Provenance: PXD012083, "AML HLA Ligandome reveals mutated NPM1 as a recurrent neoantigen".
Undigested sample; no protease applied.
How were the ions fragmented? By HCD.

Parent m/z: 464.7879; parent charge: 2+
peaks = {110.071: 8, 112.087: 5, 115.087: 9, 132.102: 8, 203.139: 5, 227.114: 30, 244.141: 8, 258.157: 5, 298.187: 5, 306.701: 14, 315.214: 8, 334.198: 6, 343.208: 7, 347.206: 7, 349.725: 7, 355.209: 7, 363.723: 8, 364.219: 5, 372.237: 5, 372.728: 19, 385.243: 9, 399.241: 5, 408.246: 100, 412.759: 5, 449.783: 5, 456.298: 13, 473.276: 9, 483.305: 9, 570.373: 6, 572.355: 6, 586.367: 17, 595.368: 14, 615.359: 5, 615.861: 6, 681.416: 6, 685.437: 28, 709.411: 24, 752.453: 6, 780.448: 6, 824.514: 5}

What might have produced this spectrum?
SRVIRNAL
Est. probability: 0.99
Other candidates: none found

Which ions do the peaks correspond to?
* 112.087 = imm(R-NH3)
* 132.102 = y1
* 203.139 = y2
* 227.114 = b2-NH3
* 244.141 = b2
* 298.187 = b5-NH3++
* 306.701 = b5++
* 315.214 = a3
* 343.208 = b3
* 355.209 = b6-NH3++
* 363.723 = b6++
* 399.241 = b7++
* 412.759 = y7-NH3++
* 456.298 = b4
* 483.305 = internal VIRN
* 586.367 = y5
* 595.368 = b5-NH3
* 685.437 = y6
* 709.411 = b6-NH3
* 780.448 = b7-NH3
* 824.514 = y7-NH3

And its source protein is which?
Nck-associated protein 1-like (NCKAP1L, P55160), residues 763 to 770.